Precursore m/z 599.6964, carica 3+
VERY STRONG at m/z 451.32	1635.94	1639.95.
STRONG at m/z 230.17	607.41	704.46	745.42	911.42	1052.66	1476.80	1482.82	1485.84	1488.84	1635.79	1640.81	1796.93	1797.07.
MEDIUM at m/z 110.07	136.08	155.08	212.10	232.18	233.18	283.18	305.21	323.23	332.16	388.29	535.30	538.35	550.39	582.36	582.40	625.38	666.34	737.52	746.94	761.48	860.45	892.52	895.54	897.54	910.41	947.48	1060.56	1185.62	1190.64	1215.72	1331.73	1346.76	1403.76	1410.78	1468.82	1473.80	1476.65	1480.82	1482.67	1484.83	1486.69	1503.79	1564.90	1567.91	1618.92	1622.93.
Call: [TMTpro]-K[TMTpro]ISDYMK[TMTpro]
Assignment confidence: 99%
Elemental formula: C63[13C]21H140N12[15N]6O21S
Calculated monoisotopic mass: 1796.0688 Da
Cleavages seen: 6 of 6
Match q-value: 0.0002
Observed mass: 1796.067 Da
Labelled peaks: y1 at 451.32, y2 at 582.36, y3 at 745.42, y4 at 860.45, y5 at 947.48, y6 at 1060.56, b1 at 737.52, b4 at 1052.66, b5 at 1215.72, b6 at 1346.76, p at 1797.07, imm Y at 136.08, cleaved tag at 305.21

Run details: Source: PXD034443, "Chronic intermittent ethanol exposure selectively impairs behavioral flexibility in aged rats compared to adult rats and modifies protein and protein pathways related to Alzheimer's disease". Sample species: Rattus norvegicus. Conditions of this sample: material: hippocampus; time: young adult (8 weeks old at start); tmt mix: ethanol gavage and water gavage rats; fraction: 17. Enzymatic digestion was performed using trypsin. Acquisition instrument: Q Exactive HF.